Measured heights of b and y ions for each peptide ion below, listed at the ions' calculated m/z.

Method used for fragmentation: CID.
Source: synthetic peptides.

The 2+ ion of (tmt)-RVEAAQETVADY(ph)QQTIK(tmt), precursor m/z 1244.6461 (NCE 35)
(376.276, 14) y1;
(386.271, 4) b1;
(485.340, 3) b2;
(489.360, 8) y2;
(590.407, 7) y3;
(614.382, 14) b3;
(685.419, 5) b4;
(700.373, 3) b11(2+);
(718.466, 5) y4;
(756.457, 6) b5;
(846.525, 4) y5;
(866.921, 1) y12(2+);
(884.515, 11) b6;
(885.917, 5) b13(2+);
(902.440, 2) y13(2+);
(949.946, 3) b14(2+);
(1000.470, 2) b15(2+);
(1002.480, 3) y15(2+);
(1013.558, 22) b7;
(1057.012, 3) b16(2+);
(1089.554, 57) y6;
(1114.605, 7) b8;
(1204.581, 67) y7;
(1213.674, 27) b9;
(1275.618, 18) y8;
(1284.711, 13) b10;
(1374.687, 6) y9;
(1399.738, 100) b11;
(1475.734, 13) y10;
(1642.768, 2) b12;
(1770.826, 3) b13;
(1803.873, 4) y13;
(1874.910, 7) y14;
(1898.885, 4) b14;
(1999.932, 1) b15

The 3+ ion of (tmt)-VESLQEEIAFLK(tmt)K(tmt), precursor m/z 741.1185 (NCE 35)
(329.239, 23) b1;
(367.270, 10) y2(2+);
(376.276, 56) y1;
(423.812, 19) y3(2+);
(458.281, 49) b2;
(497.347, 66) y4(2+);
(532.865, 54) y5(2+);
(545.313, 29) b3;
(589.407, 39) y6(2+);
(653.929, 46) y7(2+);
(658.397, 46) b4;
(718.450, 17) y8(2+);
(733.534, 28) y2;
(782.479, 25) y9(2+);
(786.456, 51) b5;
(839.021, 18) y10(2+);
(846.618, 53) y3;
(882.537, 37) y11(2+);
(915.498, 43) b6;
(923.540, 100) b12(2+);
(947.059, 50) y12(2+);
(993.686, 63) y4;
(1044.541, 85) b7;
(1064.723, 56) y5;
(1157.625, 24) b8;
(1177.807, 12) y6;
(1228.662, 28) b9;
(1306.850, 6) y7;
(1375.731, 11) b10;
(1435.892, 5) y8;
(1488.815, 7) b11;
(1563.951, 2) y9;
(1893.110, 1) y12

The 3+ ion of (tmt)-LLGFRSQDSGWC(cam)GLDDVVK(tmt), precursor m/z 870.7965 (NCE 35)
(343.254, 8) b1;
(376.276, 22) y1;
(408.768, 2) b5(2+);
(452.284, 1) b6(2+);
(456.338, 5) b2;
(475.344, 21) y2;
(513.360, 4) b3;
(516.314, 4) b7(2+);
(567.805, 2) y8(2+);
(573.827, 57) b8(2+);
(574.413, 83) y3;
(617.343, 3) b9(2+);
(645.854, 5) b10(2+);
(660.428, 4) b4;
(689.440, 42) y4;
(732.871, 2) y11(2+);
(738.893, 8) b11(2+);
(790.385, 2) y12(2+);
(804.466, 27) y5;
(816.529, 6) b5;
(818.909, 24) b12(2+);
(847.420, 7) b13(2+);
(854.414, 5) y13(2+);
(903.561, 8) b6;
(917.551, 7) y6;
(961.475, 75) b15(2+);
(974.572, 15) y7;
(975.981, 8) y15(2+);
(1018.989, 100) b16(2+);
(1031.620, 2) b7;
(1049.515, 4) y16(2+);
(1068.523, 26) b17(2+);
(1078.026, 10) y17(2+);
(1118.057, 13) b18(2+);
(1134.603, 27) y8;
(1146.647, 10) b8;
(1233.679, 3) b9;
(1290.700, 3) b10;
(1320.682, 2) y9;
(1377.703, 2) y10;
(1464.735, 25) y11;
(1476.780, 3) b11;
(1579.762, 2) y12

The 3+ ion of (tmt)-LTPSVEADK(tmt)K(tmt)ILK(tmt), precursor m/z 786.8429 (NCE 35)
(343.254, 16) b1;
(376.276, 14) y1;
(444.302, 14) b2;
(480.355, 2) y4(2+);
(489.360, 8) y2;
(602.444, 6) y3;
(628.387, 5) b4;
(658.983, 100) y5(2+);
(700.414, 6) b9(2+);
(716.497, 7) y6(2+);
(727.455, 5) b5;
(752.016, 21) y7(2+);
(816.537, 6) y8(2+);
(856.498, 10) b6;
(866.071, 3) y9(2+);
(879.042, 9) b10(2+);
(909.587, 6) y10(2+);
(927.535, 3) b7;
(935.584, 13) b11(2+);
(958.113, 84) y11(2+);
(959.702, 15) y4;
(992.127, 11) b12(2+);
(1008.637, 43) y12(2+);
(1042.562, 44) b8;
(1316.960, 4) y5;
(1399.820, 2) b9

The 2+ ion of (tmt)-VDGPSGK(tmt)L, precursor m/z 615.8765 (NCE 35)
(329.239, 13) b1;
(444.266, 95) b2;
(489.360, 2) y2;
(501.287, 10) b3;
(546.381, 6) y3;
(550.329, 22) b7(2+);
(598.340, 3) b4;
(633.413, 3) y4;
(685.372, 3) b5;
(730.466, 12) y5;
(742.393, 1) b6;
(787.488, 100) y6;
(902.514, 22) y7

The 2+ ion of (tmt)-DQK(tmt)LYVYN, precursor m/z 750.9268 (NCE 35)
(345.197, 15) b1;
(472.302, 27) b4(2+);
(553.834, 88) b5(2+);
(603.368, 100) b6(2+);
(671.340, 8) y5;
(684.900, 54) b7(2+);
(830.514, 3) b3;
(943.598, 4) b4;
(1028.598, 2) y6;
(1106.661, 4) b5;
(1156.656, 6) y7;
(1205.729, 3) b6

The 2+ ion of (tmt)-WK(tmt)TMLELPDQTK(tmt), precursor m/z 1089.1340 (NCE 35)
(376.276, 29) y1;
(416.250, 2) b1;
(477.323, 10) y2;
(605.382, 71) y3;
(624.365, 5) b6(2+);
(680.907, 5) b7(2+);
(720.409, 5) y4;
(773.507, 19) b2;
(786.947, 9) b9(2+);
(817.462, 91) y5;
(850.976, 3) b10(2+);
(874.555, 12) b3;
(881.513, 16) y11(2+);
(901.500, 2) b11(2+);
(930.546, 45) y6;
(1005.596, 21) b4;
(1059.588, 19) y7;
(1118.680, 22) b5;
(1172.672, 16) y8;
(1247.722, 79) b6;
(1303.713, 10) y9;
(1360.806, 79) b7;
(1404.761, 21) y10;
(1572.886, 100) b9;
(1700.945, 7) b10;
(1762.018, 5) y11;
(1801.992, 3) b11

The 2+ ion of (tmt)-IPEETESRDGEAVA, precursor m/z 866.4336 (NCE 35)
(343.254, 37) b1;
(359.180, 1) y7(2+);
(446.225, 100) y5;
(569.350, 7) b3;
(586.311, 5) b8(2+);
(643.825, 58) b9(2+);
(672.336, 3) b10(2+);
(695.310, 1) y13(2+);
(698.392, 9) b4;
(717.353, 3) y7;
(736.857, 12) b11(2+);
(772.375, 20) b12(2+);
(799.440, 5) b5;
(804.385, 24) y8;
(821.910, 31) b13(2+);
(928.482, 17) b6;
(1015.515, 2) b7;
(1034.475, 8) y10;
(1163.517, 7) y11;
(1292.560, 1) y12;
(1389.613, 81) y13

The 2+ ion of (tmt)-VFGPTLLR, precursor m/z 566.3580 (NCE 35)
(175.119, 24) y1;
(288.203, 4) y2;
(300.197, 1) y5(2+);
(328.708, 4) y6(2+);
(329.239, 50) b1;
(401.287, 6) y3;
(402.242, 2) y7(2+);
(476.307, 39) b2;
(502.335, 4) y4;
(533.328, 20) b3;
(599.388, 12) y5;
(630.381, 2) b4;
(656.409, 29) y6;
(731.429, 29) b5;
(803.477, 100) y7;
(844.513, 52) b6;
(957.597, 55) b7

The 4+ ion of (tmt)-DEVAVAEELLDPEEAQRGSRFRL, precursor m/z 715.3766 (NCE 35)
(345.197, 1) b1;
(364.212, 1) y9(3+);
(474.240, 4) b2;
(482.592, 100) y12(3+);
(520.934, 1) y13(3+);
(545.815, 4) y9(2+);
(558.629, 2) y14(3+);
(573.308, 5) b3;
(596.323, 7) y15(3+);
(610.336, 15) y10(2+);
(639.338, 26) y16(3+);
(644.345, 26) b4;
(674.858, 2) y11(2+);
(678.405, 5) y5;
(682.352, 9) y17(3+);
(706.031, 6) y18(3+);
(723.384, 44) y12(2+);
(739.054, 2) y19(3+);
(743.414, 26) b5;
(762.733, 2) y20(3+);
(780.898, 18) y13(2+);
(795.756, 2) y21(3+);
(814.451, 13) b6;
(837.440, 26) y14(2+);
(838.770, 7) y22(3+);
(893.982, 9) y15(2+);
(943.493, 8) b7;
(958.503, 23) y16(2+);
(1023.024, 5) y17(2+);
(1058.543, 5) y18(2+);
(1072.536, 11) b8;
(1185.620, 2) b9;
(1413.731, 12) b11

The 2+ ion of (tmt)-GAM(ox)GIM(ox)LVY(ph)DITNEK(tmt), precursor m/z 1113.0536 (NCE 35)
(358.229, 11) b2;
(376.276, 76) y1;
(505.318, 34) y2;
(562.286, 10) b4;
(596.278, 3) y7(2+);
(619.361, 25) y3;
(645.813, 5) y8(2+);
(675.370, 39) b5;
(702.355, 10) y9(2+);
(720.409, 34) y4;
(775.872, 5) y10(2+);
(822.405, 26) b6;
(832.414, 10) y11(2+);
(833.493, 100) y5;
(934.443, 9) y13(2+);
(935.489, 35) b7;
(948.520, 41) y6;
(969.961, 14) y14(2+);
(1034.558, 86) b8;
(1191.550, 59) y7;
(1277.587, 19) b9;
(1290.618, 30) y8;
(1392.614, 41) b10;
(1403.702, 35) y9;
(1505.698, 16) b11;
(1550.737, 26) y10;
(1606.746, 3) b12;
(1663.822, 8) y11;
(1720.843, 22) y12;
(1849.831, 25) b14;
(1867.878, 9) y13;
(1938.916, 4) y14

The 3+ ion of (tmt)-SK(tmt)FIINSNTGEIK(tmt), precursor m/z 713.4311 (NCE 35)
(317.202, 2) b1;
(338.216, 2) y4(2+);
(376.276, 53) y1;
(388.739, 2) y5(2+);
(411.268, 11) b3(2+);
(445.761, 2) y6(2+);
(467.810, 37) b4(2+);
(489.360, 19) y2;
(524.352, 25) b5(2+);
(546.298, 6) y8(2+);
(581.373, 30) b6(2+);
(602.840, 4) y9(2+);
(618.402, 11) y3;
(624.889, 17) b7(2+);
(659.382, 46) y10(2+);
(674.460, 8) b2;
(675.424, 33) y4;
(681.911, 100) b8(2+);
(732.917, 22) y11(2+);
(760.945, 8) b10(2+);
(776.472, 14) y5;
(821.529, 4) b3;
(825.467, 35) b11(2+);
(882.009, 8) b12(2+);
(890.514, 11) y6;
(911.546, 2) y12(2+);
(934.613, 7) b4;
(977.547, 11) y7;
(1047.697, 5) b5;
(1091.589, 11) y8;
(1161.740, 4) b6;
(1204.673, 6) y9

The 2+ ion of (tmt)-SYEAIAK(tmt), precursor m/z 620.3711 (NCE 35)
(316.221, 2) y4(2+);
(317.202, 36) b1;
(376.276, 58) y1;
(447.313, 100) y2;
(462.274, 8) y6(2+);
(480.266, 30) b2;
(560.397, 62) y3;
(609.308, 86) b3;
(631.434, 84) y4;
(680.345, 84) b4;
(760.477, 44) y5;
(793.429, 73) b5;
(864.466, 42) b6;
(923.540, 52) y6

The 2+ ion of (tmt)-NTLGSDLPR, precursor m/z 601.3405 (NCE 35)
(175.119, 4) y1;
(272.172, 5) y2;
(344.213, 5) b1;
(385.256, 70) y3;
(445.261, 5) b2;
(558.345, 6) b3;
(587.315, 1) y5;
(615.366, 3) b4;
(644.336, 5) y6;
(702.398, 2) b5;
(757.420, 5) y7;
(817.425, 100) b6;
(858.468, 5) y8;
(930.509, 16) b7;
(1027.562, 2) b8